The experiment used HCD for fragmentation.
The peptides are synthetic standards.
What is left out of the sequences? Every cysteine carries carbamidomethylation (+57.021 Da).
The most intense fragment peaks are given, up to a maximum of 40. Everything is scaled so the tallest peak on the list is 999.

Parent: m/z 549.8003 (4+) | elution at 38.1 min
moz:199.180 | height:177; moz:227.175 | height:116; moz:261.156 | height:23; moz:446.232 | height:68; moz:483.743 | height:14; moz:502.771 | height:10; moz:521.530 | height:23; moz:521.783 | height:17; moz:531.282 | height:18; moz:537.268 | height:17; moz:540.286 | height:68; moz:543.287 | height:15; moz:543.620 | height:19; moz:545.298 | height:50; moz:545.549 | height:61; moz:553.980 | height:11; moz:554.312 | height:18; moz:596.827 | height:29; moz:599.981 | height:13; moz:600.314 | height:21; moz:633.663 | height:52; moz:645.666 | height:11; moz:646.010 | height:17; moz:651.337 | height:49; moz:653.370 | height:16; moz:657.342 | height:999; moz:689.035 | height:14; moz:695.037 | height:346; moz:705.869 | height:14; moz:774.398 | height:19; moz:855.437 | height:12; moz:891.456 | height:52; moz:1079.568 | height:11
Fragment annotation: a2 (199.180) | b2 (227.175) | y2 (261.156) | y8++ (446.232) | y9++ (502.771) | y18++++ (521.530) | y18++++ isotope (521.783) | y4 (537.268) | parent-H2O++++ (545.298) | parent-NH3++++ (545.549) | b15+++ (553.980) | b15+++ isotope (554.312) | b10++ (596.827) | y15+++ (599.981) | y15+++ isotope (600.314) | y16+++ (633.663) | b17+++ (646.010) | b11++ (653.370) | y17+++ (657.342) | y18+++ (695.037) | y12++ (705.869) | y13++ (774.398) | y8 (891.456)
Peptide: ILATHLHYDKLPGSIFENK, 99%
Molecular formula: C102H158N26O28
Theoretical neutral mass: 2195.1739 Da
Residues whose order the peaks leave open: H5-L6, Y8-K10, P12-I15, F16-E17, N18-K19